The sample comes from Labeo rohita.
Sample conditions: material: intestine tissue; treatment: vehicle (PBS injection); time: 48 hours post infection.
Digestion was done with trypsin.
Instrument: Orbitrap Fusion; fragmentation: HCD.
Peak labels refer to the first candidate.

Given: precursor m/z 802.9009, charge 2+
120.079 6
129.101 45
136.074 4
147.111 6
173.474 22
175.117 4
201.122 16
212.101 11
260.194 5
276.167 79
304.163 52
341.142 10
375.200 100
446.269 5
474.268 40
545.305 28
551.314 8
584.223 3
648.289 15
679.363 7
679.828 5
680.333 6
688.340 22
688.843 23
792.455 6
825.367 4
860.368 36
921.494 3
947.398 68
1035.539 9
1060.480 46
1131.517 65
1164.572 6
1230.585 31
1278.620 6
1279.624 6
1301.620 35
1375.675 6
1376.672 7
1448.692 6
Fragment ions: y1 +R at 175.117, y2 +T at 276.167, y5 +QED at 648.289, y7 +PD at 860.368, y8 +S at 947.398, y9 +I at 1060.480, y10 +A at 1131.517, y11 +V at 1230.585, y12 +A at 1301.620, y13 +F at 1448.692, b2 +[Carbamidomethyl]-VF at 304.163, b3 +A at 375.200, b4 +V at 474.268, b5 +A at 545.305, a1 at 129.101, int(IS) at 201.122, int(PDQ) at 341.142, imm F at 120.079
ID: [Carbamidomethyl]-VFAVAISPDQEDTR
Probability correct: 0.85
PTMs: carbamidomethylation on the N-terminus; Formula: C69H109N19O25; Monoisotopic mass: 1603.7842 Da; Share of listed intensity explained: 79%; Bond coverage: 10 of 13; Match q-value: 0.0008; Measured neutral mass: 1603.787 Da; Residues the ladder does not order: P8-D9, Q10-D12